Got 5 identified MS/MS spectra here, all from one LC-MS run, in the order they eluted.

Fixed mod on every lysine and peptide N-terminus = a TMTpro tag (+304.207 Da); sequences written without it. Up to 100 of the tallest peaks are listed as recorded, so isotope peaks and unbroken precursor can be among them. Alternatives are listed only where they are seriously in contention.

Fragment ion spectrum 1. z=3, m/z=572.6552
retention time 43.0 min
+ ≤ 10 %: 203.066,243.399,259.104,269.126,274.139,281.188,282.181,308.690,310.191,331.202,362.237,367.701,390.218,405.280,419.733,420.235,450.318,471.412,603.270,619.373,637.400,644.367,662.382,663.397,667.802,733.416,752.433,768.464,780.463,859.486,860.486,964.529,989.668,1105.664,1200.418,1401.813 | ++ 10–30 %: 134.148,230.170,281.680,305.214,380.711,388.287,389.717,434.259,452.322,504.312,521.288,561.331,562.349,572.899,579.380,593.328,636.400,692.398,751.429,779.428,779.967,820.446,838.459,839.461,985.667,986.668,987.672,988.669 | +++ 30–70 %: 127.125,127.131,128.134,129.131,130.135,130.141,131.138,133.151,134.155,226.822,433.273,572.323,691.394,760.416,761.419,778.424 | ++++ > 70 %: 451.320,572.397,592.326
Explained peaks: y1 +K 451.320, y2 +Q 579.380, y3 +G 636.400, y4 +N[Deamidated] 751.429, y5 +S 838.459, y5++ 419.733, b1 +E 434.259, b2 +S 521.288, b3 +A 592.326, b4 +V 691.394, b5 +S 778.424, b7 +VS 964.529, y2-NH3 562.349, y2-NH3++ 281.680, y3-NH3 619.373, y3-NH3++ 310.191, y4-H2O 733.416, y4-NH3++ 367.701, y5-H2O 820.446, b5-H2O 760.416, b6-H2O 859.486, a4 663.397, parent+++ 572.323, internal SN[Deamidated] 203.066, internal SVS 274.139, cleaved tag 305.214, reporter 127.125, reporter 127.131, reporter 128.134, reporter 129.131, reporter 130.135, reporter 130.141, reporter 131.138, reporter 133.151, reporter 134.148, reporter 134.155, y2-NH3++ M+1 282.181, y5++ M+1 420.235, y1 M+1 452.322, b3 M+1 593.328, y3 M+1 637.400, b4 M+1 692.398, y4 M+1 752.433, b5-H2O M+1 761.419, b5 M+1 779.428, y5 M+1 839.461, b6-H2O M+1 860.486
Matches: {"ESAVSVSN[Deamidated]GQK picked at isotope +1": "fairly high, 90%"}
Modifications: deamidation on N8 | Elemental formula: C60[13C]14H125N15[15N]4O26 | Protein: Serine protease, subtilase family (Bd2269, Q6MKV8) | Location: 345-355 | Organism: Bdellovibrio bacteriovorus

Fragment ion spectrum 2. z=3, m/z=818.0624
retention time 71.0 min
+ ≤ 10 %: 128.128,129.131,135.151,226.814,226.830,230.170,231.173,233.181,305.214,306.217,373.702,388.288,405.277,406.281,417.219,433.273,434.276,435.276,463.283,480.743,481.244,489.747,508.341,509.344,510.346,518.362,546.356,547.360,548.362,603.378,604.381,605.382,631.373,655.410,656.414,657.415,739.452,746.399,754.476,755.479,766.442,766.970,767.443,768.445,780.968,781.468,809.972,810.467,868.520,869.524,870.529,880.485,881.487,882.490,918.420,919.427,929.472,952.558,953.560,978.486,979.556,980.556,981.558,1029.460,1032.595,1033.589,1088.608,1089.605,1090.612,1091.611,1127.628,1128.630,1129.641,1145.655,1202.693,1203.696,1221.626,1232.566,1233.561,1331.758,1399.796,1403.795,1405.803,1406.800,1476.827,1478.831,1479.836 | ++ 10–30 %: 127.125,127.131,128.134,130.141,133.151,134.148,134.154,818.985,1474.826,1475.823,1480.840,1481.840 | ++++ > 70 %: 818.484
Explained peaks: y4 417.219, y9 918.420, y11 +WQ 1232.566, b2 +AS 463.283, b4 +PA 631.373, b5 +D 746.399, b7 +MT 978.486, y10-NH3 1029.460, a4 603.378, cleaved tag 305.214, reporter 127.125, reporter 127.131, reporter 128.128, reporter 128.134, reporter 129.131, reporter 130.141, reporter 133.151, reporter 134.148, reporter 134.154, reporter 135.151, cleaved tag M+1 306.217, a4 M+1 604.381, a4 M+2 605.382, y9 M+1 919.427, y11 M+1 1233.561
Matches: {"ASPADMTLEWQESGVEGANR": "fairly high, 90%"}
Modifications: only the fixed ones | Elemental formula: C97[13C]7H163N27[15N]2O37S

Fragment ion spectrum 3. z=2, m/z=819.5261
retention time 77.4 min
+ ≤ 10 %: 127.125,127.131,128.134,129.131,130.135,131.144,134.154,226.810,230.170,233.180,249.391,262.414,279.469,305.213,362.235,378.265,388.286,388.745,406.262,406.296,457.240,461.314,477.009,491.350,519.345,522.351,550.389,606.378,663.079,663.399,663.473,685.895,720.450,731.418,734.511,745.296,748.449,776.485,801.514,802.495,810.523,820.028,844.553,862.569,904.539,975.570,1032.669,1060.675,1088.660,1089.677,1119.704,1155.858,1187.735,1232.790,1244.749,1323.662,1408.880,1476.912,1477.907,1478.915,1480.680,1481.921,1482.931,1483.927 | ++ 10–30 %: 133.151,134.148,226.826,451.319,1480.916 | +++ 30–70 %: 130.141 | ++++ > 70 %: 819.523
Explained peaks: y1 +K 451.319, y2 +V 550.389, y3 +L 663.473, y4 +A 734.511, y5 +Q 862.569, y7 +GI 1032.669, y8 +S 1119.704, y9 +I 1232.790, b1 +T 406.262, b2 +I 519.345, b3 +S 606.378, b4 +G 663.399, b5 +I 776.485, b6 +Q 904.539, b7 +A 975.570, b8 +L 1088.660, b9 +V 1187.735, a1 378.265, a2 491.350, a8 1060.675, parent-H2O++ 810.523, parent++ 819.523, cleaved tag 305.213, reporter 127.125, reporter 127.131, reporter 128.134, reporter 129.131, reporter 130.135, reporter 130.141, reporter 131.144, reporter 133.151, reporter 134.148, reporter 134.154, parent++ M+1 820.028
Matches: {"TISGIQALVK": "high, 99%"}
Modifications: only the fixed ones | Elemental formula: C62[13C]14H134N14[15N]4O20

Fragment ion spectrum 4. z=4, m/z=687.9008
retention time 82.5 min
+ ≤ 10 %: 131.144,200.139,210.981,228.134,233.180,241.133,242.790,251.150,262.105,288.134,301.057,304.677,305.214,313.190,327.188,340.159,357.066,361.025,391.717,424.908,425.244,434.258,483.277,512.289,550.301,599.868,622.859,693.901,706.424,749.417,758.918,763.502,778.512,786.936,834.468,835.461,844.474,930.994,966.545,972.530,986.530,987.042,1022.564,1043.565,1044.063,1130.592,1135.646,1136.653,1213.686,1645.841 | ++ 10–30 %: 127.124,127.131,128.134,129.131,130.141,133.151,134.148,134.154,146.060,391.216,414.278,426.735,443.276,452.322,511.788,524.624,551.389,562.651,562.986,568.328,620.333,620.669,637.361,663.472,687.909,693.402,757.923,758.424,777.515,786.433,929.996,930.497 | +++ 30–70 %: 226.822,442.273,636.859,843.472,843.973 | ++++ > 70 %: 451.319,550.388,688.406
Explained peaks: y1 +K 451.319, y2 +V 550.388, y3 +L 663.472, y4 +N 777.515, b1 +H 442.273, b3++ +PN 327.188, b4++ +Q 391.216, b5++ +A 426.735, b6++ +L 483.277, b7 +G 1022.564, b7++ 511.788, b8 +L 1135.646, b8++ 568.328, b9++ +H 636.859, b9+++ 424.908, b10++ +L 693.402, b11++ +E 757.923, b12++ +G 786.433, b12+++ 524.624, b14++ +PW[Trp->Kynurenin] 929.996, b14+++ 620.333, b15++ +L 986.530, b16++ +N 1043.565, a1 414.278, internal LN-CO 200.139, internal LN 228.134, internal LH 251.150, internal PW[Trp->Kynurenin] 288.134, internal PNQ 340.159, cleaved tag 305.214, reporter 127.124, reporter 127.131, reporter 128.134, reporter 129.131, reporter 130.141, reporter 131.144, reporter 133.151, reporter 134.148, reporter 134.154, b4++ M+1 391.717, b9+++ M+1 425.244, b1 M+1 443.276, y1 M+1 452.322, b7++ M+1 512.289, y2 M+1 551.389, b14+++ M+1 620.669, b9++ M+1 637.361, b10++ M+1 693.901, b11++ M+1 758.424, y4 M+1 778.512, b12++ M+1 786.936, b14++ M+1 930.497, b14++ M+2 930.994, b16++ M+1 1044.063, b8 M+1 1136.653
Matches: {"HPNQALGLHLEGPW[Trp->Kynurenin]LNLVK": "fairly high, 90%"}
Modifications: oxidation to kynurenine on W14 | Elemental formula: C114[13C]14H204N30[15N]4O32

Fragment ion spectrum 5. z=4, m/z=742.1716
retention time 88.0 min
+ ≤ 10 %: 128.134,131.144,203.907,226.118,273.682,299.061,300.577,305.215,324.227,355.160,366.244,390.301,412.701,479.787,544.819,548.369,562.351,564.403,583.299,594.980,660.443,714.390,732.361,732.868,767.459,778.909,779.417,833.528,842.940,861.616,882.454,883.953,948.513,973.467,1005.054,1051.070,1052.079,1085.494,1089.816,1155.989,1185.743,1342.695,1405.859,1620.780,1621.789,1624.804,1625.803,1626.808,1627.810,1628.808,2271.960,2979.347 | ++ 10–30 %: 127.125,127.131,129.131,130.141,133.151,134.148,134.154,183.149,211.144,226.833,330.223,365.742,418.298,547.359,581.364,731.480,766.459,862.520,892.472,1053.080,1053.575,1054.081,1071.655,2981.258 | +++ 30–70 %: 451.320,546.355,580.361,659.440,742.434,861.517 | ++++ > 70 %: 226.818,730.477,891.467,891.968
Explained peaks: y1 +K 451.320, y2 +E 580.361, y4 +SV 766.459, y11++ 778.909, y12++ +Q 842.940, y13++ +P 891.467, y16++ +PLL 1053.080, b1 +L 418.298, b2 +Q 546.355, b3 +L 659.440, b4 +A 730.477, b5 +M 861.517, b7 +PL 1071.655, y2-H2O 562.351, y13-H2O++ 882.454, a1 390.301, internal PL-CO 183.149, internal PL 211.144, internal PQ 226.118, internal PLL 324.227, cleaved tag 305.215, reporter 127.125, reporter 127.131, reporter 128.134, reporter 129.131, reporter 130.141, reporter 131.144, reporter 133.151, reporter 134.148, reporter 134.154, b2 M+1 547.359, y2 M+1 581.364, b3 M+1 660.443, b4 M+1 731.480, y4 M+1 767.459, y11++ M+1 779.417, b5 M+1 862.520, y13++ M+1 891.968, y13++ M+2 892.472, y16++ M+1 1053.575, y16++ M+2 1054.081
Matches: {"LQLAMPLLPQEVQQQGVSVEK plus a sodium ion in place of a proton (+21.982 Da), site not determined": "fairly high, 90%"}

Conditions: The sample was digested using trypsin. Which instrument? Orbitrap Fusion Lumos.